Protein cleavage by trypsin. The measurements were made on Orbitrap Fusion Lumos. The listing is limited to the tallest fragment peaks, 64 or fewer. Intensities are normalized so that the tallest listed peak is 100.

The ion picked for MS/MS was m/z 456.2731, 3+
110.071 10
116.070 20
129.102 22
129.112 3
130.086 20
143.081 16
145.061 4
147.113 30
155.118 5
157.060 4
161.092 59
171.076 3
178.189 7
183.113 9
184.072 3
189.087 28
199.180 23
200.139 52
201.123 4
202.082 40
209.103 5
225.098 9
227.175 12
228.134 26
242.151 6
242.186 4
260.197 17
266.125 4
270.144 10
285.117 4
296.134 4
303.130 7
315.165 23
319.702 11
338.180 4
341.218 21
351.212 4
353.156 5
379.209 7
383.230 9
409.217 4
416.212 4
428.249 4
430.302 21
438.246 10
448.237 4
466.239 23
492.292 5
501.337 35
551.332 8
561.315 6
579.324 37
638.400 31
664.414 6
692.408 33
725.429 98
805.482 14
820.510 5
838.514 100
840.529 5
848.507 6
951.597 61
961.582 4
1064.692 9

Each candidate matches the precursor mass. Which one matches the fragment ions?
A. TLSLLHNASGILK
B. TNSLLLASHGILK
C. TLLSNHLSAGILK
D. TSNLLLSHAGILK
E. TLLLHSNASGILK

D = TSNLLLSHAGILK.

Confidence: 0.99
Peak labels: 110.07 [immonium H]; 129.10 [y1-H2O]; 130.09 [y1-NH3]; 147.11 [y1]; 161.09 [a2]; 171.08 [b2-H2O]; 183.11 [internal LS-H2O]; 184.07 [internal SN-H2O]; 189.09 [b2]; 199.18 [internal LL-CO]; 200.14 [internal NL-CO]; 201.12 [internal LS]; 202.08 [internal SN]; 209.10 [internal HA]; 225.10 [internal SH]; 227.18 [internal LL]; 228.13 [internal NL]; 242.15 [internal AGI]; 242.19 [y2-H2O]; 260.20 [y2]; 266.13 [internal HAG]; 285.12 [b3-H2O]; 296.13 [internal SHA]; 303.13 [b3]; 315.17 [internal SNL]; 319.70 [y6^2+]; 338.18 [internal LSH]; 341.22 [internal NLL]; 353.16 [internal SHAG]; 379.21 [internal HAGI]; 409.22 [internal LSHA]; 416.21 [b4]; 428.25 [internal SNLL]; 430.30 [y4]; 501.34 [y5]; 638.40 [y6]; 725.43 [y7]; 820.51 [y8-H2O]; 838.51 [y8]; 951.60 [y9]